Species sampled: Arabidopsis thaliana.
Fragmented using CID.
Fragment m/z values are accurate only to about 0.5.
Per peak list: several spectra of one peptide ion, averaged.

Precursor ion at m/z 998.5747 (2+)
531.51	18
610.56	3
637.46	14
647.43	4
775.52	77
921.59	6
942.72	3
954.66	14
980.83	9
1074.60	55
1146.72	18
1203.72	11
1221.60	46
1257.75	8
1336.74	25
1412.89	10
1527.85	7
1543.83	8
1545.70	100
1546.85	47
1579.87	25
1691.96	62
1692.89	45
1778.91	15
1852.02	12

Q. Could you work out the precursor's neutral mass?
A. The value is 1995.135 Da, the product of (m/z − 1.00728) and 2.

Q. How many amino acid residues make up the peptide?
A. 13 residues long.

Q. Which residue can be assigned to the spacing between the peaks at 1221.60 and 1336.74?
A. The gap equals 115.14 and corresponds to aspartate (D), which has a residue mass of 115.03.

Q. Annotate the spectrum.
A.
| m/z | ion |
|---|---|
| 637.46 | y3 |
| 1221.60 | y9 |
| 1336.74 | y10 |
| 531.51 | b2 |
| 775.52 | b4 |
| 1074.60 | b7 |
| 1545.70 | b12 |
| 1203.72 | y9-H2O |
| 1412.89 | b11-H2O |
| 1527.85 | b12-H2O |
| 1546.85 | b12 iso1 |

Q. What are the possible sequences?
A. [+304.2054]-ILEDEGIAITADK[+304.2054] (near certain)

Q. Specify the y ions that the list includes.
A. y3, y9 and y10.

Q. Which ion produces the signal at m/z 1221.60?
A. m/z: 1221.60 | Ion: y9 | Description: the last 9 residues (EGIAITADK), charge 1+